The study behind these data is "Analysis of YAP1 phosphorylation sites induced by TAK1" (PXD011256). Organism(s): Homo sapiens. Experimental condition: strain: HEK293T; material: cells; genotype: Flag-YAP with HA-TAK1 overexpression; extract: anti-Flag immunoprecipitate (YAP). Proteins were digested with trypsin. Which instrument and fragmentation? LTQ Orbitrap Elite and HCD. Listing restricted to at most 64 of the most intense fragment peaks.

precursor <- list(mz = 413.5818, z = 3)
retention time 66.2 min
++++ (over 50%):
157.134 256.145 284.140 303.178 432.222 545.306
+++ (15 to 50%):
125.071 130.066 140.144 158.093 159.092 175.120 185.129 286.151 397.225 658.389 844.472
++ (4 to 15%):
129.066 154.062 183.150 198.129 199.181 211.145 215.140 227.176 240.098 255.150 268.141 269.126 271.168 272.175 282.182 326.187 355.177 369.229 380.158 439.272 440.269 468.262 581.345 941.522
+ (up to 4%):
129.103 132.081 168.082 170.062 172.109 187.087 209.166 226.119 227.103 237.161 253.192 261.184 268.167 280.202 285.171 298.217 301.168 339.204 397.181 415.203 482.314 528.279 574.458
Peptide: ALLPWLLEQR
ID confidence: 99%
Could also be: none close
Mods: none
Calculated mass: 1237.7183 Da
Explained intensity: 71%
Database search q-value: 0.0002
Stretches of unproven order: A1-L2
Assigned peaks:
545.306  y4+
303.178  y2+
432.222  y3+
284.140  int(PW)
256.145  int(PW-CO)
157.134  a2+
175.120  y1+
658.389  y5+
159.092  imm(W)
185.129  b2+
397.225  int(LPW)
844.472  y6+
286.151  y2-NH3+
158.093  y1-NH3+
199.181  int(LL-CO)
183.150  int(LP-CO)
211.145  int(LP)
941.522  y7+
227.176  int(LL)
581.345  b5+
298.217  b3+
285.171  y2-H2O+
280.202  b3-H2O+
528.279  y4-NH3+